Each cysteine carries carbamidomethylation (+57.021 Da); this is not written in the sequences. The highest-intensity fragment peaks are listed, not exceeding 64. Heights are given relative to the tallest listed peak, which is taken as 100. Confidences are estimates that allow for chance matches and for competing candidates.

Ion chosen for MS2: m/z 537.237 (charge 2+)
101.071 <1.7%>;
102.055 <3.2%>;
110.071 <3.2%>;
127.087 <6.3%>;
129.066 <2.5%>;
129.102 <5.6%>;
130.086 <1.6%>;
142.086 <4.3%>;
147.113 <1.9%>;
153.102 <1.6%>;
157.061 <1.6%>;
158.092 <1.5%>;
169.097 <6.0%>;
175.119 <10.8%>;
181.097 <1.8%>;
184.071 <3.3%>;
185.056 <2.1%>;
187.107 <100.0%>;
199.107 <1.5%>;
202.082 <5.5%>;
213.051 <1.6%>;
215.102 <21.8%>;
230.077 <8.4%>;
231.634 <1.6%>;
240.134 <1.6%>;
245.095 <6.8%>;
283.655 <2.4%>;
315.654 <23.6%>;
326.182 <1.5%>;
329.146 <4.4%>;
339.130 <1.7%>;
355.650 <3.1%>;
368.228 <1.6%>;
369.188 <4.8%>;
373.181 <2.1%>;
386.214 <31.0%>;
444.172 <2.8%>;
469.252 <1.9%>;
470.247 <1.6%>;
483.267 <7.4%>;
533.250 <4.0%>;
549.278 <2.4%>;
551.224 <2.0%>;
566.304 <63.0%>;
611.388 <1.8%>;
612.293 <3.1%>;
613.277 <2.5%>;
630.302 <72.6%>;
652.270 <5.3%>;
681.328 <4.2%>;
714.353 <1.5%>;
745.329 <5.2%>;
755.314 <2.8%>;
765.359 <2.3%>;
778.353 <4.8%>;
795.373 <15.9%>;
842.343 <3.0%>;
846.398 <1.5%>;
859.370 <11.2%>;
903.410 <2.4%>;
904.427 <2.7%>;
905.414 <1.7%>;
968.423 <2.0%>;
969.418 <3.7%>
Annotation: 175.119 [y1 +R], 386.214 [y3 +PN], 533.250 [y4 +M(+15.99)], 630.302 [y5 +P], 315.654 [y5++], 745.329 [y6 +D], 859.370 [y7 +N], 215.102 [b2 +DV], 329.146 [b3 +N], 444.172 [b4 +D], 158.092 [y1-NH3], 369.188 [y3-NH3], 469.252 [y4-CH4SO], 566.304 [y5-CH4SO], 613.277 [y5-NH3], 283.655 [y5-CH4SO++], 681.328 [y6-CH4SO], 795.373 [y7-CH4SO], 842.343 [y7-NH3], 187.107 [a2], 202.082 [ND-CO internal], 230.077 [ND internal], 245.095 [PM(+15.99) internal]
Interpretation: DVNDPM(+15.99)PNR 0.99
Modified residues: oxidation on M6; Molecular formula: C42H68N14O17S; Monoisotopic mass: 1072.4608 Da; Matched intensity: 78%; Backbone bonds with an ion: 6 of 8; Protein: N-acetylgalactosaminyltransferase 7 (GALNT7, Q86SF2); Location: 46-54; Precursor neutral mass: 1072.459 Da

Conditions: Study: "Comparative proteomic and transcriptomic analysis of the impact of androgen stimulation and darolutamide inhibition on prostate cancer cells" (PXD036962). organism=Homo sapiens. Conditions of this sample: strain: VCaP; material: prostate cancer cell line. Proteolytic enzyme: trypsin. Instrument: Q Exactive Plus; fragmentation: HCD.